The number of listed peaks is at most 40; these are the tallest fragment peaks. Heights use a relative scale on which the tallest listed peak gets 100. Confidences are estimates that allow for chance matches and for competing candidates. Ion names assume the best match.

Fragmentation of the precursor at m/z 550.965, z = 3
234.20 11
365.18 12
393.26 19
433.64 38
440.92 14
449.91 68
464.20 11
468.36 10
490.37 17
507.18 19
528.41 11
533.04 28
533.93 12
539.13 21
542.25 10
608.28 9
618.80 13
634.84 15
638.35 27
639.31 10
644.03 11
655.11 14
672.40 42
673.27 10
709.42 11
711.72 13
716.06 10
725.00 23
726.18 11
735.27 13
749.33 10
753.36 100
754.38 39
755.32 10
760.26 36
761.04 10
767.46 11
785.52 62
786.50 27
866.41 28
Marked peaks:
753.36 y7
449.91 b9 2+
785.52 b8
672.40 b7
754.38 y7 isotope
433.64 y8 2+
866.41 y8
638.35 y6
786.50 b8 isotope
725.00 y14 2+
393.26 b8 2+
490.37 y9 2+
634.84 b13-H2O 2+
440.92 b9-H2O 2+
618.80 y12 2+
365.18 y3
464.20 y4
767.46 b8-H2O
709.42 b14 2+
234.20 y2
644.03 b13 2+
639.31 y6 isotope
468.36 b5-H2O
716.06 y14-H2O 2+
673.27 b7 isotope
Call: TTVLAGEIIDSSVMSK [very high, 99%]
Modifications: none
Elemental formula: C70H123N17O26S
Calculated mass: 1649.8546 Da
Intensity explained: 74%
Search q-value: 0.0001
Measured neutral mass: 1649.873 Da

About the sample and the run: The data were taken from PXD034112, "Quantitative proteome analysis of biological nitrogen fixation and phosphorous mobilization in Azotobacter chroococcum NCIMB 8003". Conditions of this sample: organism: Azotobacter chroococcum; strain: NCIMB 8003; material: cells. The proteins had been digested by trypsin. Acquisition: CID on Orbitrap Fusion. Fragment masses are of low resolution, good to about 0.5 m/z.